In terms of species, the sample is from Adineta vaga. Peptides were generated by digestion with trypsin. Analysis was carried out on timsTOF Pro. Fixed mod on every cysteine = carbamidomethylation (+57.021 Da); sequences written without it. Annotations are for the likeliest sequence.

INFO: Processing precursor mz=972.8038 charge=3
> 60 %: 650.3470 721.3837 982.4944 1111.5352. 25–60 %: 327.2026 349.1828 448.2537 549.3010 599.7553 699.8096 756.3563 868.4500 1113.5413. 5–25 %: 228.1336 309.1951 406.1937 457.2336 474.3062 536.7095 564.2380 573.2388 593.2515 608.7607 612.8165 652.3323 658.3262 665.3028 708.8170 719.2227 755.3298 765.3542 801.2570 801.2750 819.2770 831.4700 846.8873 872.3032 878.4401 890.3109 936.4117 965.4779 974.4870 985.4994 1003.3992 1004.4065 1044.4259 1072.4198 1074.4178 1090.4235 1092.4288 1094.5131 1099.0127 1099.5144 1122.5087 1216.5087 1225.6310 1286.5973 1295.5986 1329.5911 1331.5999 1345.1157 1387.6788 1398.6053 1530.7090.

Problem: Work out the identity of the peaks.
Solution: 228.1336: b2, 309.1951: b3-H2O, 327.2026: b3, 349.1828: y3, 406.1937: internal YLE, 448.2537: y4, 549.3010: y5, 612.8165: y11 2+, 650.3470: y6, 721.3837: y7, 868.4500: y8, 965.4779: y9-NH3, 982.4944: y9, 1044.4259: b10, 1094.5131: y10-NH3, 1111.5352: y10, 1216.5087: b12, 1286.5973: y24-H2O 2+, 1295.5986: y24 2+, 1329.5911: b13, 1387.6788: y12, 1398.6053: b14-H2O

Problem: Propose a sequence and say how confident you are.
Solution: QVVPGGGCCETALSIYLENFATTVSSR (firm)

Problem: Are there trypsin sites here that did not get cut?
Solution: The peptide contains none.

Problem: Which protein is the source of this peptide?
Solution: T-complex protein 1 subunit alpha (EDS130_LOCUS27677, A0A814ZKR9, Adineta ricciae), residues 407 to 433 (shared; other genes: 2).

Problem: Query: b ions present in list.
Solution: b2, b3, b10, b12 and b13.

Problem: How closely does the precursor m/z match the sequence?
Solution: Compared with the calculated m/z (972.8004), the error amounts to +3.5 ppm.